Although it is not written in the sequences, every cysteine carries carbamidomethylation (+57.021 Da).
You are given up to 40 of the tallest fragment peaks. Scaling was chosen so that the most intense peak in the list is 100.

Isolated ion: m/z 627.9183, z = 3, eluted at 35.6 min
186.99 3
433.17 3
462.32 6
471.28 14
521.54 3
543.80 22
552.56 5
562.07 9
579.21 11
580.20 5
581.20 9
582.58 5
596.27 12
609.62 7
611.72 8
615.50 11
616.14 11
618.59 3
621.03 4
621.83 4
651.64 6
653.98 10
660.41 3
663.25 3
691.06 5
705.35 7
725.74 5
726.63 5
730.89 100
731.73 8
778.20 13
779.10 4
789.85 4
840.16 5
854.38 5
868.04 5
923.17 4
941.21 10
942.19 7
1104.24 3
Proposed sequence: HEEEEWTYSEEEER (99%)
Mods: none | Chemical formula: C79H108N20O34 | Theoretical neutral mass: 1880.7337 Da | Precursor mass error: -0.3 ppm | Neutral mass: 1880.733 Da | Stretches of unproven order: H1-E5, T7-Y8
Peak assignments:
543.80  b_8-H2O++
471.28  y_7++ or b_7++
778.20  y_6
596.27  b_9++
653.98  b_5
941.21  y_7 or b_7
562.07  y_4
651.64  b_10-H2O++
552.56  b_8++
691.06  y_5
840.16  b_6
854.38  b_13++
789.85  b_12++
779.10  y_6 M+1
433.17  y_3
521.54  y_8++
1104.24  b_8

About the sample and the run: Proteolysis: trypsin. Fragmentation was done with CID. Fragment masses are of low resolution, good to about 0.5 m/z.